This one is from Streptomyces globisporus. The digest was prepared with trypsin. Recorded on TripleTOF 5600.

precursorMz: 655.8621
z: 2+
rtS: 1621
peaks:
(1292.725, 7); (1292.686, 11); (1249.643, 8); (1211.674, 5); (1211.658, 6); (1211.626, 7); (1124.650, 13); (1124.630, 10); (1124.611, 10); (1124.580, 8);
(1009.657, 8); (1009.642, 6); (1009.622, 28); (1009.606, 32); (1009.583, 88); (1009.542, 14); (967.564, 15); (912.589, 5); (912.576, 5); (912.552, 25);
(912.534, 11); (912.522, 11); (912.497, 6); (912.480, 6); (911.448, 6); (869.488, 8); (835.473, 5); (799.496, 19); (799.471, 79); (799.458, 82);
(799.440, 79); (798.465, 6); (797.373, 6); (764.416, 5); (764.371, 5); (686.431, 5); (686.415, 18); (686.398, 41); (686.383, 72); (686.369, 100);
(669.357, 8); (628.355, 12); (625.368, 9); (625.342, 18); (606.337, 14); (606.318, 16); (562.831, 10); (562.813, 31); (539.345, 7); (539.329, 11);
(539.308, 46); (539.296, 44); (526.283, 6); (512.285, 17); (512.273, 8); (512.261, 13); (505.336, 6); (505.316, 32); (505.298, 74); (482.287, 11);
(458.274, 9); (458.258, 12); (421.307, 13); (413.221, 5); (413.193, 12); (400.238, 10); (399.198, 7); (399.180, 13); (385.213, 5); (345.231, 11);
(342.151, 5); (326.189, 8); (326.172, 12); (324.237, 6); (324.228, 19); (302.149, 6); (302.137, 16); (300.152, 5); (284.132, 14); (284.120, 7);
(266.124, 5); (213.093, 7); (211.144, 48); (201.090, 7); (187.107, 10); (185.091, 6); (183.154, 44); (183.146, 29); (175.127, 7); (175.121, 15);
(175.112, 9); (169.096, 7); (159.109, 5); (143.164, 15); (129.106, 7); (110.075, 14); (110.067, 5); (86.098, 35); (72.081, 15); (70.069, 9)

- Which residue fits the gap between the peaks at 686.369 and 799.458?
  The gap is 113.089, which matches leucine or isoleucine (L/I), residue mass 113.084.

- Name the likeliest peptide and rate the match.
  VSDPIIFGHAVR, confident, 99%

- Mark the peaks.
  imm. V 72.081; imm. L/I 86.098; b2-18 169.096; y1 175.121; b2 187.107; int. GHA 266.124; b3-18 284.120; b3 302.137; int. PII 324.228; int. DPI 326.172; y3 345.231; b4 399.180; y7^2 400.238; int. FGHA 413.193; y4 482.287; y9^2 505.298; b5 512.273; y5 539.308; y10^2 562.813; y11^2 606.337; b6 625.368; y6-17 669.357; y6 686.369; y7 799.458; y8 912.534; y9 1009.583; y10 1124.630; y11 1211.658